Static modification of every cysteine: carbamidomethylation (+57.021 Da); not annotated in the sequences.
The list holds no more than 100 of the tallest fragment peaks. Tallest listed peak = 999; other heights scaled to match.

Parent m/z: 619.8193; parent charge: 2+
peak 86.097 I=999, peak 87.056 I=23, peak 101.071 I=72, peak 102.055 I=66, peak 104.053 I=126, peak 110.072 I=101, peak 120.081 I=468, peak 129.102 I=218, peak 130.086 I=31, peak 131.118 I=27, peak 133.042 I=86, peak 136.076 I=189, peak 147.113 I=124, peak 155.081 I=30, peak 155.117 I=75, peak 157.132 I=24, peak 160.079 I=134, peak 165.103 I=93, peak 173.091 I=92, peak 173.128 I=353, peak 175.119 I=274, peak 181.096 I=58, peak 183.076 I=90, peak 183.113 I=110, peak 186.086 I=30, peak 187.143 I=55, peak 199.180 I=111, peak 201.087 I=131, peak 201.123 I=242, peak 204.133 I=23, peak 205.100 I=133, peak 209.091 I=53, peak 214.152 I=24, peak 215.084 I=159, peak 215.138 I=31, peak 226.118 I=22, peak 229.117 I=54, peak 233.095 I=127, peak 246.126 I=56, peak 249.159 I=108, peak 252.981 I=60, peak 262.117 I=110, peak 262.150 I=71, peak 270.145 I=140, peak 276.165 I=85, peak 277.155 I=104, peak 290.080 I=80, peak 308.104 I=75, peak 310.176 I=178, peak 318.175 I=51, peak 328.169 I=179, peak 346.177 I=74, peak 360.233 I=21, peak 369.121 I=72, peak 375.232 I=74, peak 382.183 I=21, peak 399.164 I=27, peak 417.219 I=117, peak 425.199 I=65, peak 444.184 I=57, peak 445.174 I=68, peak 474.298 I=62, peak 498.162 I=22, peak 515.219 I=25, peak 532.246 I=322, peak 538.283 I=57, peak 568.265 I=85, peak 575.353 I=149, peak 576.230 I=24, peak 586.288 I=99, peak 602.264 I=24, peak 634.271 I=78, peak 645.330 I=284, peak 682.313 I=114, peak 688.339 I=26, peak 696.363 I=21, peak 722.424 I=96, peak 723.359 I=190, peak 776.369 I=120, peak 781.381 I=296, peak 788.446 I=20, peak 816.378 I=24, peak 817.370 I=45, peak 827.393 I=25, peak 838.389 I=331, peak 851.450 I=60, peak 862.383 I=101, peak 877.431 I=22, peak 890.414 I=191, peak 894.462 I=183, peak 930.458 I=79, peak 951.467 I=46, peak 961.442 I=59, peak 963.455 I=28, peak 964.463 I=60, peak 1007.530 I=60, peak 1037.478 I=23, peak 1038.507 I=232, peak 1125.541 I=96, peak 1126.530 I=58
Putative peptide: LSSLDGQIDYK [very strong]
Calculated monoisotopic mass: 1237.6190 Da | Matched intensity: 34% | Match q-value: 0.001 | Measured neutral mass: 1237.624 Da | Specificity: one end was not made by the enzyme | Order not shown by the fragments: G6-Q7
Peak identities: 147.11 (y1), 310.18 (y2), 425.20 (y3), 538.28 (y4), 723.36 (y6), 838.39 (y7), 951.47 (y8), 1038.51 (y9), 1125.54 (y10), 201.12 (b2), 129.10 (y1-H2O), 130.09 (y1-NH3), 183.11 (b2-H2O), 270.15 (b3-H2O), 173.13 (a2), 86.10 (imm L/I), 101.07 (imm Q), 136.08 (imm Y)

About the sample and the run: Sample from Nematostella vectensis. enzyme=trypsin. Data were collected on Q Exactive. Where isotope peaks gave a fragment's charge, it was converted to its singly charged m/z.